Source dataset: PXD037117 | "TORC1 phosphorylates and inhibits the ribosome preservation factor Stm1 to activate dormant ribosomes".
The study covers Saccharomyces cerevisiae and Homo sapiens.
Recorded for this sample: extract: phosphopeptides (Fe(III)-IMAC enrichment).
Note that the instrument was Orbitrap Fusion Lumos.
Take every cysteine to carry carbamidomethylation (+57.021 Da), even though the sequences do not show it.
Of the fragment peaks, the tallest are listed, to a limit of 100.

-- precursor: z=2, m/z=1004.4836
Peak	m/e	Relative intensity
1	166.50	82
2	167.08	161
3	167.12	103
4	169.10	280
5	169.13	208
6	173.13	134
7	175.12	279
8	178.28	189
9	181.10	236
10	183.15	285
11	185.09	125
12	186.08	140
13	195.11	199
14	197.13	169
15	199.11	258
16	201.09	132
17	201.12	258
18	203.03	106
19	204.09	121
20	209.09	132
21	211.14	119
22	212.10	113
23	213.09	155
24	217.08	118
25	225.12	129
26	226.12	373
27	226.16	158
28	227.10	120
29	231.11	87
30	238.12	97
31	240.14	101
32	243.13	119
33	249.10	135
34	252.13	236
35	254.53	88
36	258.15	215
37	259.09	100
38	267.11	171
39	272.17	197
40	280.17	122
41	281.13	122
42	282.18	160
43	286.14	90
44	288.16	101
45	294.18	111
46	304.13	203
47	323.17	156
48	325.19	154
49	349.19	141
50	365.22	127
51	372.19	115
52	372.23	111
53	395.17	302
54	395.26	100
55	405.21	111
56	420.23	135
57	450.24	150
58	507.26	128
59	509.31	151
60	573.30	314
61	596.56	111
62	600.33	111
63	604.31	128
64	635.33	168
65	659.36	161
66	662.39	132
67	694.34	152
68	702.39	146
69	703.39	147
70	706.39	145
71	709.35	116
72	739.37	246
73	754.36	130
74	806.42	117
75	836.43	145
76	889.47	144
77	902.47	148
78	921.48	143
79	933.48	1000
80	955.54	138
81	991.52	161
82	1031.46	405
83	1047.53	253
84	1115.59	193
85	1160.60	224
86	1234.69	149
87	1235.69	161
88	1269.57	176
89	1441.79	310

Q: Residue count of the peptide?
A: The peptide has 18 residues.

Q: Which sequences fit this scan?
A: GTYFPAILNPPPS(ph)PATER [very high]

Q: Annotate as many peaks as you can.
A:
* 175.12 = y(1)
* 282.18 = int(PAI)
* 286.14 = y(2)-H2O
* 304.13 = b(3)-H2O
* 325.19 = int(LNP)
* 395.26 = int(PAIL)
* 405.21 = y(3)
* 509.31 = int(PAILN)
* 573.30 = y(5)
* 739.37 = y(7)-H3PO4
* 836.43 = y(8)-H3PO4
* 933.48 = y(9)-H3PO4
* 1031.46 = y(9)
* 1047.53 = y(10)-H3PO4
* 1160.60 = y(11)-H3PO4
* 1441.79 = y(14)-H3PO4